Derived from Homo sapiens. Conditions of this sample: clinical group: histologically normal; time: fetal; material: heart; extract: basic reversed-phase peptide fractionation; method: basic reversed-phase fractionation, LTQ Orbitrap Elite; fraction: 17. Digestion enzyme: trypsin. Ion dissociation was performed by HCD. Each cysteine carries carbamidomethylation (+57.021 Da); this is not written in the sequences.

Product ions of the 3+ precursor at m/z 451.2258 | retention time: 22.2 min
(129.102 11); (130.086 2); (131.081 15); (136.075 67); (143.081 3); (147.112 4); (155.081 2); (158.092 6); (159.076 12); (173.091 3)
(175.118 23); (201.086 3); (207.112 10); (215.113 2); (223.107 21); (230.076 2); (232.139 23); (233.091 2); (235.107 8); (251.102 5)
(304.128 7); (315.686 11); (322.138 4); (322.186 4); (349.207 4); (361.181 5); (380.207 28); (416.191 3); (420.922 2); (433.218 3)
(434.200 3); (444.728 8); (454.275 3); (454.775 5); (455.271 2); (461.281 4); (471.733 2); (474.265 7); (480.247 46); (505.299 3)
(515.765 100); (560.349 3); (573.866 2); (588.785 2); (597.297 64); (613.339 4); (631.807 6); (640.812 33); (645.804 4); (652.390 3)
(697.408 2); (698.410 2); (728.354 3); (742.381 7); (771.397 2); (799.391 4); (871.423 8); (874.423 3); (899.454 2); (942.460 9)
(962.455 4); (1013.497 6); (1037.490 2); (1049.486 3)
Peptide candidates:
1) ASYAAEERIEGR: very high
PTMs: none | Theoretical neutral mass: 1350.6528 Da | Bond coverage: 11 of 11 | Protein match: Vacuolar protein sorting-associated protein 16 homolog (VPS16, Q9H269) | Taxon: Homo sapiens | Observed mass: 1350.656 Da | Residues the ladder does not order: none
Explained peaks: 131.08 (a2), 136.08 (Y immonium), 143.08 (internal AA), 158.09 (y1-NH3), 159.08 (b2), 173.09 (internal AE-CO), 175.12 (y1), 201.09 (internal AE), 207.11 (internal YA-CO), 215.11 (y2-NH3), 223.11 (internal SY-CO), 232.14 (y2), 233.09 (internal SY-H2O), 235.11 (internal YA), 251.10 (internal SY), 304.13 (b3-H2O), 315.69 (y5++), 322.14 (b3), 361.18 (y3), 380.21 (y6++), 444.73 (y7++), 471.73 (y8-NH3++), 474.27 (y4), 480.25 (y8++), 515.77 (y9++), 588.79 (y10-NH3++), 597.30 (y10++), 613.34 (y5-NH3), 631.81 (y11-H2O++), 640.81 (y11++), 742.38 (y6-NH3), 871.42 (y7-NH3), 942.46 (y8-NH3), 1013.50 (y9-NH3)